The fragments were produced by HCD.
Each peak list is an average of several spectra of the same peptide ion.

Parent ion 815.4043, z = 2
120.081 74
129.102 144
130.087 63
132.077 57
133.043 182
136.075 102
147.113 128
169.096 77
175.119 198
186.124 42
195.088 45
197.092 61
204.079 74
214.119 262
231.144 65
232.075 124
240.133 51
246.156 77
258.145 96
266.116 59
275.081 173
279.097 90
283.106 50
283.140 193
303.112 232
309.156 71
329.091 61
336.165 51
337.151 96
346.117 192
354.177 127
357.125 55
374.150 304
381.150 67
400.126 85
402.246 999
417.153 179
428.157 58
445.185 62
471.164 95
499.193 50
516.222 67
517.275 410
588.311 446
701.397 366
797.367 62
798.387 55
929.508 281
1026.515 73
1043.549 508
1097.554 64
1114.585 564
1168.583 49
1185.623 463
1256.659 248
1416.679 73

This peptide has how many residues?
Length: 16 residues.

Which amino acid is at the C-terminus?
Residue: arginine (R).

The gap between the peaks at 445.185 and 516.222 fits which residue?
Gap of 71.037 observed, consistent with residue mass 71.037 for alanine (A).

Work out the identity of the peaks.
175.119 is y1 +R, 246.156 is y2 +A, 402.246 is y4 +GV, 517.275 is y5 +N(deam), 588.311 is y6 +A, 701.397 is y7 +I, 929.508 is y9 +LD, 1043.549 is y10 +N, 1114.585 is y11 +A, 1185.623 is y12 +A, 1256.659 is y13 +A, 1416.679 is y14 +C(cam), 214.119 is b2 +VN, 374.150 is b3 +C(cam), 445.185 is b4 +A, 516.222 is b5 +A, 1026.515 is y10-NH3, 1097.554 is y11-NH3, 197.092 is b2-NH3, 357.125 is b3-NH3, 428.157 is b4-NH3, 499.193 is b5-NH3, 797.367 is b8-NH3, 186.124 is a2, 204.079 is internal-C(cam)A-CO, 232.075 is internal-C(cam)A, 275.081 is internal-NC(cam), 303.112 is internal-C(cam)AA, 346.117 is internal-NC(cam)A, 417.153 is internal-NC(cam)AA, 133.043 is imm C(cam)

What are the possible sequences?
VNC(cam)AAANLDIAN(deam)GVAR 0.99

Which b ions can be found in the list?
b2, b3, b4 and b5.

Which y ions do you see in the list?
y1, y2, y4, y5, y6, y7, y9, y10, y11, y12, y13 and y14.